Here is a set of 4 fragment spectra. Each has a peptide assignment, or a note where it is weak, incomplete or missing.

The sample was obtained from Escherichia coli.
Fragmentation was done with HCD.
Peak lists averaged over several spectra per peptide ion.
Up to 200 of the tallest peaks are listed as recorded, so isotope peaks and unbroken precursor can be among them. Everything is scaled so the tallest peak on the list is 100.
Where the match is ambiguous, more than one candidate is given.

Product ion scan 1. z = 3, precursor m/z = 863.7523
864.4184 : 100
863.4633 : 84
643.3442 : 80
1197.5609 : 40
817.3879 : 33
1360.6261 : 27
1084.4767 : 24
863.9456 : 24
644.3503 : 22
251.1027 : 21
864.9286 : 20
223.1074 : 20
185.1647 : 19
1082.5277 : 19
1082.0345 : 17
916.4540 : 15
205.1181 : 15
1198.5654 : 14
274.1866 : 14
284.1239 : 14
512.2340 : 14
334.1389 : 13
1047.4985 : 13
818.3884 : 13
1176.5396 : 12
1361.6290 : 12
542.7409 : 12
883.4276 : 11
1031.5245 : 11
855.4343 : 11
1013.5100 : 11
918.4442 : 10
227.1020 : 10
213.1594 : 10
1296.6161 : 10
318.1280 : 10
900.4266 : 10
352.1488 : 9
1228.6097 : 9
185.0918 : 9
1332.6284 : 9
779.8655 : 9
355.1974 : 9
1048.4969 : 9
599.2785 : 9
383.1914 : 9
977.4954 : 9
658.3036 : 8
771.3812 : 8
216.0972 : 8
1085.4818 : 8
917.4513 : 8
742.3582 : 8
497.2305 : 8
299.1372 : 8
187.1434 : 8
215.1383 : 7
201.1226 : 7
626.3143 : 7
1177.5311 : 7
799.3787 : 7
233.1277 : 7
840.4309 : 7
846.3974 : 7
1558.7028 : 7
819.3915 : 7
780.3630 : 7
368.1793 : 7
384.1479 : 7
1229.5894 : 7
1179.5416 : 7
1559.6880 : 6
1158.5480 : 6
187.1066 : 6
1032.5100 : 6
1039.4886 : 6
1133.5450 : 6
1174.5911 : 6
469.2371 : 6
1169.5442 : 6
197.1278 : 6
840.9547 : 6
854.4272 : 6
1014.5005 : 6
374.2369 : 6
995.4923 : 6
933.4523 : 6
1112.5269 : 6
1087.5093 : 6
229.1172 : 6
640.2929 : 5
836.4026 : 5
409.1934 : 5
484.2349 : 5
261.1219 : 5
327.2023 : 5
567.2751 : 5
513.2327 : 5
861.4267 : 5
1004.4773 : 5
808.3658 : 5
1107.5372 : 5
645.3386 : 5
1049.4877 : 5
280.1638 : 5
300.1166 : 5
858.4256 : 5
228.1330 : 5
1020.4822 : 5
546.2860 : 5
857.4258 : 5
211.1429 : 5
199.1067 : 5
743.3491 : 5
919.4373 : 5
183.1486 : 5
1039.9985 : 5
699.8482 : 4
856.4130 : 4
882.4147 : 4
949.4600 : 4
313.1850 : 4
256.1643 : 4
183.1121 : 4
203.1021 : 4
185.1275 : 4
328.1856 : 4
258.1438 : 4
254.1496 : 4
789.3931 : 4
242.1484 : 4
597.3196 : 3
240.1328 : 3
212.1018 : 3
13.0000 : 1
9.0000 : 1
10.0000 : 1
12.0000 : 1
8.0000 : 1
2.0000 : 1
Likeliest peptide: TTDVTGTIELPEGVEMVM(+43.01)PGDNIK
ID confidence: 0.90
Modified residues: carbamylation on M18
Peaks accounted for: 643.3442 -> y6, 817.3879 -> y7, 644.3503 -> y6 M+1, 916.4540 -> y8, 284.1239 -> int(PEG), 512.2340 -> int(PEGVE), 1047.4985 -> y9, 818.3884 -> y7 M+1, 1176.5396 -> y10, 1031.5245 -> b10, 1013.5100 -> b10-H2O, 918.4442 -> b9, 1296.6161 -> b13-H2O, 318.1280 -> b3, 900.4266 -> b9-H2O, 185.0918 -> b2-H2O, 1332.6284 -> y12, 779.8655 -> y14++, 1048.4969 -> y9 M+1, 383.1914 -> int(PEGV), 658.3036 -> b7-H2O, 771.3812 -> b8-H2O, 917.4513 -> y8 M+1, 497.2305 -> int(PGDNI), 626.3143 -> y6-NH3, 1177.5311 -> y10 M+1, 799.3787 -> y7-H2O, 1558.7028 -> y14, 819.3915 -> y7 M+2, 780.3630 -> y14++ M+1, 384.1479 -> int(PGDN), 1559.6880 -> y14 M+1, 1158.5480 -> y10-H2O, 1014.5005 -> b10-H2O M+1, 374.2369 -> y3, 836.4026 -> y15++, 409.1934 -> y7++, 513.2327 -> int(PEGVE) M+1, 1049.4877 -> y9 M+2, 300.1166 -> b3-H2O, 546.2860 -> y5, 919.4373 -> b9 M+1, 203.1021 -> b2, 258.1438 -> int(VTG), 789.3931 -> b8, 240.1328 -> int(VTG-H2O)

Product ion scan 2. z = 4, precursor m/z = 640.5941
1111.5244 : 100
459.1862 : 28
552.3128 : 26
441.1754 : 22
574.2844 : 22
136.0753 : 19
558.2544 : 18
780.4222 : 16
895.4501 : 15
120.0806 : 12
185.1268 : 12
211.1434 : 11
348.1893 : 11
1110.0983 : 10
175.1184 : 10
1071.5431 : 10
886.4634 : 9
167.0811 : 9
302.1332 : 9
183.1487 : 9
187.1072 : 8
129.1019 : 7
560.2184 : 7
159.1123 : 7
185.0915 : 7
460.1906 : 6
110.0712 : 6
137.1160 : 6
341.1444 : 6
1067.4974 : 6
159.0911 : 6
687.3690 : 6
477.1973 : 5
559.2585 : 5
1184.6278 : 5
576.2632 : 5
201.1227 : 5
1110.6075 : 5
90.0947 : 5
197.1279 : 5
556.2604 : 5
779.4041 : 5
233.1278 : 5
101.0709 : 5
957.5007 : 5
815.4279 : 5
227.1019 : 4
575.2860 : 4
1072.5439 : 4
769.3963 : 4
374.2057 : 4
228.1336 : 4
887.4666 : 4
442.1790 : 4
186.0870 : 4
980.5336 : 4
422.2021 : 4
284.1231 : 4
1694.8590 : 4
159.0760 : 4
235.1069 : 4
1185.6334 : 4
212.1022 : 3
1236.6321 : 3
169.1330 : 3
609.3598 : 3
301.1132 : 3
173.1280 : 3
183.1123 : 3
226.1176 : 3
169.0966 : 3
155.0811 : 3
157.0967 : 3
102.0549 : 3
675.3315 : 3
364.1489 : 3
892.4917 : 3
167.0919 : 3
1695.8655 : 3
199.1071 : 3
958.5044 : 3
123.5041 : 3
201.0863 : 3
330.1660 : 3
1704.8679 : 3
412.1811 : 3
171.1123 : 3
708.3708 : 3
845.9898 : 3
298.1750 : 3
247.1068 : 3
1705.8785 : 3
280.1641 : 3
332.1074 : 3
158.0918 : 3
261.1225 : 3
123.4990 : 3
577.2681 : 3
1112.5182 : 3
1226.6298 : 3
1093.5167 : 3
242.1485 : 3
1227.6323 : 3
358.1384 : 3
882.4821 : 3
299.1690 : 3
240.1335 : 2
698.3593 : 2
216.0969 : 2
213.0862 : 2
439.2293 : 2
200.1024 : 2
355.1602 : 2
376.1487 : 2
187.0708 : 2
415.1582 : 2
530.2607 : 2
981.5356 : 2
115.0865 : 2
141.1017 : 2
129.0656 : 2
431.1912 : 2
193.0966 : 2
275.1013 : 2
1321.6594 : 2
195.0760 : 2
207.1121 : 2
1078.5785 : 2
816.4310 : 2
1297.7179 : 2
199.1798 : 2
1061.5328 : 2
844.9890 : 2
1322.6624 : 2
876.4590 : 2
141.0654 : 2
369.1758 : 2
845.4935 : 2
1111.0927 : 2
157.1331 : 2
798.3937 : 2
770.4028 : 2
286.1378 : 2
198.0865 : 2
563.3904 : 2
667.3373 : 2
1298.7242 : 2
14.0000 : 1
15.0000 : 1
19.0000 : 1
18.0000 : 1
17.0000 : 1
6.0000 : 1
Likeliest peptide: AQGVQLTAK(+8.01)LGYPITDDLDIYTR
ID confidence: 0.90
Modified residues: a heavy SILAC label on K9 | From protein: Outer membrane protein A (ompA, P0A910) | Residues: 95-117
Peaks accounted for: 1111.5244 -> y9, 552.3128 -> y4, 136.0753 -> Y immonium, 780.4222 -> y6, 895.4501 -> y7, 175.1184 -> y1, 556.2604 -> y9++, 101.0709 -> Q immonium, 374.2057 -> int(YPI), 422.2021 -> y3-NH3, 330.1660 -> int(ITD), 332.1074 -> int(TDD), 158.0918 -> y1-NH3, 1112.5182 -> y9 M+1, 1093.5167 -> y9-H2O, 439.2293 -> y3, 200.1024 -> b2, 1321.6594 -> y11, 1322.6624 -> y11 M+1, 667.3373 -> y5

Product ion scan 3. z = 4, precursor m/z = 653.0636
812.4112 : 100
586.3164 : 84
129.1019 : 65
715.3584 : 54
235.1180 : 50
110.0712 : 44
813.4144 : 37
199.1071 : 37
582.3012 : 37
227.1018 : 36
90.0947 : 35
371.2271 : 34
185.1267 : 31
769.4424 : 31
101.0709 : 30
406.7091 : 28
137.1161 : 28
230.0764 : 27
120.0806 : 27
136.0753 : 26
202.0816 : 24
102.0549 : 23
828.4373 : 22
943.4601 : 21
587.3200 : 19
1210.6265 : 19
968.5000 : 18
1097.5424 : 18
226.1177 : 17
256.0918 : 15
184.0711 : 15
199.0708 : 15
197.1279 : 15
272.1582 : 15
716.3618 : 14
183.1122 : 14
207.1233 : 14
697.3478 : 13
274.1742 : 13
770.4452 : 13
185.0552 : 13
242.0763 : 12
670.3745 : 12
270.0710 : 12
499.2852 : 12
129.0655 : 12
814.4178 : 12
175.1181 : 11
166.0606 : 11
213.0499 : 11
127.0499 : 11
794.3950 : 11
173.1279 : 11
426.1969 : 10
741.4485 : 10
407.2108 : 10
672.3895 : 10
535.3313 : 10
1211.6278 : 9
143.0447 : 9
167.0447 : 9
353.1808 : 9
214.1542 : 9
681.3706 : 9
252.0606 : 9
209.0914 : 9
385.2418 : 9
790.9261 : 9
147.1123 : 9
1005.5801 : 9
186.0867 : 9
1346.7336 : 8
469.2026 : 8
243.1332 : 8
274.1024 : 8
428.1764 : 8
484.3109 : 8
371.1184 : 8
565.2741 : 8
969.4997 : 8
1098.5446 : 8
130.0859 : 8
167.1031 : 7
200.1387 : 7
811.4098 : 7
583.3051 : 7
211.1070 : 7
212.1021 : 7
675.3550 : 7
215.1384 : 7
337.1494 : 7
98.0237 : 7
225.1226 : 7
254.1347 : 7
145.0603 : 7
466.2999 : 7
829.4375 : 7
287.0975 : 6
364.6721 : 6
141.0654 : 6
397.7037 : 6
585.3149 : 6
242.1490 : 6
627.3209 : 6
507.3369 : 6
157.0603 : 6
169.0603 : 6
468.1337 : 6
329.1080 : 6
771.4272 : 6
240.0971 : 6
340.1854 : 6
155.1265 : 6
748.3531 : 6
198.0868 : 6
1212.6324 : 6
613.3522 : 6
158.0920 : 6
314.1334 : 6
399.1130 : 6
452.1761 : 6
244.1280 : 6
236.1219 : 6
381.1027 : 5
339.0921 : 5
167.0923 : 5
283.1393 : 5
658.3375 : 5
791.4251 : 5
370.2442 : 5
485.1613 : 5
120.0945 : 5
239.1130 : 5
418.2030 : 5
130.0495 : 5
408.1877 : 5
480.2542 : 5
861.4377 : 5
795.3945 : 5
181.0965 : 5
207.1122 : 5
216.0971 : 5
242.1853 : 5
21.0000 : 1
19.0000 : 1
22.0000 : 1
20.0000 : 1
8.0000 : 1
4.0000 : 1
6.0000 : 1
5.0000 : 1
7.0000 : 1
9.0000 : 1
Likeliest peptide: NN(+0.98)GSEVQ(+0.98)SLDPHK(+0.98)IEGVPESNISR
ID confidence: 0.15
Next best: NN(+0.98)GSEVQSLDPHK(+0.98)IEGVPESNISR(+0.98) (0.15); NN(+0.98)GSEVQSLDPHK(+0.98)IEGVPESN(+0.98)ISR (0.10); N(+0.98)NGSEVQ(+0.98)SLDPHK(+0.98)IEGVPESNISR (0.05)
Peaks accounted for (first sequence): 110.0712 -> H immonium, 230.0764 -> b2, 202.0816 -> a2, 102.0549 -> E immonium, 270.0710 -> b3-NH3, 175.1181 -> y1, 213.0499 -> b2-NH3, 353.1808 -> y6++, 287.0975 -> b3, 158.0920 -> y1-NH3, 485.1613 -> b5-H2O

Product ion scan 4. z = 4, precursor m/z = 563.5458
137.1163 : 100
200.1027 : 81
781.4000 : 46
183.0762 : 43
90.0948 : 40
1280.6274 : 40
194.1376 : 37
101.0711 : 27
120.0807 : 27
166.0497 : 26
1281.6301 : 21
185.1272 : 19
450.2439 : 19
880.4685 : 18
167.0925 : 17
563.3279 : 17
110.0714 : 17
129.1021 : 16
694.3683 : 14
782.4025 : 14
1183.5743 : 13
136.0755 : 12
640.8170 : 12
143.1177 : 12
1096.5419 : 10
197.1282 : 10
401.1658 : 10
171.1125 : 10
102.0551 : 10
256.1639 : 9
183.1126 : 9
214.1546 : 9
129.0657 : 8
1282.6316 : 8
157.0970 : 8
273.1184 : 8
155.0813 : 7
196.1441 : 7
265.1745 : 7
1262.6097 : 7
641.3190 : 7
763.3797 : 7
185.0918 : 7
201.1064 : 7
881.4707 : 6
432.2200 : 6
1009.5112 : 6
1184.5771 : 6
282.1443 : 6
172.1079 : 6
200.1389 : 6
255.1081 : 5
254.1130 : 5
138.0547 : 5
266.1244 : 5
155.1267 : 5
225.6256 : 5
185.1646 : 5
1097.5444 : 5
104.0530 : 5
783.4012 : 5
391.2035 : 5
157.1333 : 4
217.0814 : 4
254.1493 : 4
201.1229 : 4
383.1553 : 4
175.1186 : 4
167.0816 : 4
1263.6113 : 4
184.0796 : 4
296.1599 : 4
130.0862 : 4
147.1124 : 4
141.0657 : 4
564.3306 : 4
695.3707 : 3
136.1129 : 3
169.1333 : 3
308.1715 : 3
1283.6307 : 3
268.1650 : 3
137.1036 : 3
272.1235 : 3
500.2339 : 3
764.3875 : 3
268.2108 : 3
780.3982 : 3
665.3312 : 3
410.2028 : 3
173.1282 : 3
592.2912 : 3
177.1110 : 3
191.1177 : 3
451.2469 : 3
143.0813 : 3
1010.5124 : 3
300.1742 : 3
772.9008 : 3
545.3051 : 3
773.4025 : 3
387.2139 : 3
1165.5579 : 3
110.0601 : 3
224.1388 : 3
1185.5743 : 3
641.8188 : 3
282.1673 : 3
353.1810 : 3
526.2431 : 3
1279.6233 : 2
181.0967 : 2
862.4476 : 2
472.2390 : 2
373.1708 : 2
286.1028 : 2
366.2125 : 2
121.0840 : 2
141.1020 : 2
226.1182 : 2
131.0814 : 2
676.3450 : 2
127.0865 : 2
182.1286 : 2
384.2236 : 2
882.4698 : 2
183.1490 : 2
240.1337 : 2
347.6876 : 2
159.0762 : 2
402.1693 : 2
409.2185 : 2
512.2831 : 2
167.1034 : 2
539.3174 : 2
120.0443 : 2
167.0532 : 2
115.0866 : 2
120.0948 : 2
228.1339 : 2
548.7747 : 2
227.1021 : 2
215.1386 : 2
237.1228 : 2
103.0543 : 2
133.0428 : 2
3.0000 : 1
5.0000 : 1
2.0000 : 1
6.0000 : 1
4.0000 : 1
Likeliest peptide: AQVAQIAGKPSSEVSM(+57.02)IH(+57.02)AR(+57.02)
ID confidence: 0.30
Next best: AQVAQIAGK(+57.02)PSSEVSM(+57.02)IHAR(+57.02) (0.15)
Peaks accounted for (first sequence): 200.1027 -> b2, 781.4000 -> y5-NH3, 183.0762 -> b2-NH3, 101.0711 -> Q immonium, 110.0714 -> H immonium, 782.4025 -> y5-NH3 M+1, 1183.5743 -> y9-NH3, 1096.5419 -> y8-NH3, 401.1658 -> int(PSSE), 102.0551 -> E immonium, 201.1064 -> b2 M+1, 1184.5771 -> y9-NH3 M+1, 282.1443 -> b3-NH3, 172.1079 -> a2, 254.1130 -> int(PSS-H2O), 1097.5444 -> y8-NH3 M+1, 104.0530 -> M immonium, 783.4012 -> y5-NH3 M+2, 391.2035 -> y5-NH3++, 184.0796 -> b2-NH3 M+1, 272.1235 -> int(PSS), 500.2339 -> int(PSSEV), 592.2912 -> y9-NH3++, 1185.5743 -> y9-NH3 M+2, 353.1810 -> b4-NH3, 384.2236 -> int(AQIA), 402.1693 -> int(PSSE) M+1, 548.7747 -> y8-NH3++